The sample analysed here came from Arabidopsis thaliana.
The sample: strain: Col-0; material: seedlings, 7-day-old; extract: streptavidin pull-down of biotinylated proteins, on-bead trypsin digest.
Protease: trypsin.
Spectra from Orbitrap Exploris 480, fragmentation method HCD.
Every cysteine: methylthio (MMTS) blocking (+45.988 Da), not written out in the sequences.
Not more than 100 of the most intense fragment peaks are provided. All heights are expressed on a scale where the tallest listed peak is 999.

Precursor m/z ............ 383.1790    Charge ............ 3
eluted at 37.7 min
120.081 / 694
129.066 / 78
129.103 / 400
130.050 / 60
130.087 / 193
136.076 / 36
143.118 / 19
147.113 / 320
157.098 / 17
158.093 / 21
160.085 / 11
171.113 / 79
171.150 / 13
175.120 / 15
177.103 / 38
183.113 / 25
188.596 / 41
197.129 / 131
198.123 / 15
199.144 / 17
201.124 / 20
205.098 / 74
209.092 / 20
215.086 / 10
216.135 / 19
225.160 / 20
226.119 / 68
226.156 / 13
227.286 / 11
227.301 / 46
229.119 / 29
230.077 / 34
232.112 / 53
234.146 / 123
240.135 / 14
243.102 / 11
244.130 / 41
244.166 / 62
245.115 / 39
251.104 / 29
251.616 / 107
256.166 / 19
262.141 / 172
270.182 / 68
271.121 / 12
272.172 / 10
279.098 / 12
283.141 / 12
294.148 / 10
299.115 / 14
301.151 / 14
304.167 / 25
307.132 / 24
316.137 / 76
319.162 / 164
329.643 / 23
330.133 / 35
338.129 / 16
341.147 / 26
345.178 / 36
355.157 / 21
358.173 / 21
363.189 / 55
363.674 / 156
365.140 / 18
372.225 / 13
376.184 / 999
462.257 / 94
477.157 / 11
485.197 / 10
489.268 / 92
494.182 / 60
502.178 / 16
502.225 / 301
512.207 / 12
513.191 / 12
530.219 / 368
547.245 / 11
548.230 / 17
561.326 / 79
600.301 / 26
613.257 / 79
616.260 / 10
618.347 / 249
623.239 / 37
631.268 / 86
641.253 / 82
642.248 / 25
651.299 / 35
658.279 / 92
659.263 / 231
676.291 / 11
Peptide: KCFLFSGGDK
Certainty: medium, 80%
Neutral mass: 1146.515 Da
Annotation: {"147.113": "y1", "262.141": "y2", "319.162": "y3", "160.085": "y3++", "376.184": "y4", "188.596": "y4++", "232.112": "y5++", "129.103": "y1-H2O", "130.087": "y1-NH3", "244.130": "y2-H2O", "245.115": "y2-NH3", "301.151": "y3-H2O", "358.173": "y4-H2O", "230.077": "int. GGD", "120.081": "imm(F)"}